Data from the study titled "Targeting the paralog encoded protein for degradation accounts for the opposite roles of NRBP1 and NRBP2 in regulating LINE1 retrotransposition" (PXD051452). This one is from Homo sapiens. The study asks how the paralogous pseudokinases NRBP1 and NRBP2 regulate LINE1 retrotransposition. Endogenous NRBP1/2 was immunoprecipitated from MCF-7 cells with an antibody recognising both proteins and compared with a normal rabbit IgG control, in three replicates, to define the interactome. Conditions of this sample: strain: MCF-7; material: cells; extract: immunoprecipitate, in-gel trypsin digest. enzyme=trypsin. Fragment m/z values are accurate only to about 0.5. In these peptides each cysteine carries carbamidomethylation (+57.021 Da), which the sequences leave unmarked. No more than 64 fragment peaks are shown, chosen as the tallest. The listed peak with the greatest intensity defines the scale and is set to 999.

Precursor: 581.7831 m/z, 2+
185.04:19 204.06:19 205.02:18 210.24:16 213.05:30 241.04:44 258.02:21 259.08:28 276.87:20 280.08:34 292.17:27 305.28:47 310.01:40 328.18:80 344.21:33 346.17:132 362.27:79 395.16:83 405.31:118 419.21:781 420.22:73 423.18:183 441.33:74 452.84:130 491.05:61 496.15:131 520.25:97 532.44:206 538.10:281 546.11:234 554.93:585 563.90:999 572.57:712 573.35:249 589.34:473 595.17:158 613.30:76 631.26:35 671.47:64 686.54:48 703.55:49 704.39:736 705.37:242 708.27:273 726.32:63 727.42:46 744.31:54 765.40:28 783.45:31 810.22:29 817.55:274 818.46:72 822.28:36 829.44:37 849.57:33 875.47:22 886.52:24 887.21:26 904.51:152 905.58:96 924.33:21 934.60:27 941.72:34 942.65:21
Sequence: (ac)-ESSLDGLGGTGK
Match confidence: 80%
Not ruled out: anything else, 20%
Observed mass: 1161.552 Da
Ion assignments: 305.28: y3 | 362.27: y4 | 419.21: y5 | 532.44: y6 | 589.34: y7 | 704.39: y8 | 817.55: y9 | 904.51: y10 | 452.84: y10(2+) | 496.15: y11(2+) | 259.08: b2 | 346.17: b3 | 631.26: b6 | 744.31: b7 | 886.52: y10-H2O | 241.04: b2-H2O | 328.18: b3-H2O | 441.33: b4-H2O | 613.30: b6-H2O | 726.32: b7-H2O | 783.45: b8-H2O | 572.57: parent-H2O(2+) | 420.22: y5+i | 705.37: y8+i | 818.46: y9+i | 905.58: y10+i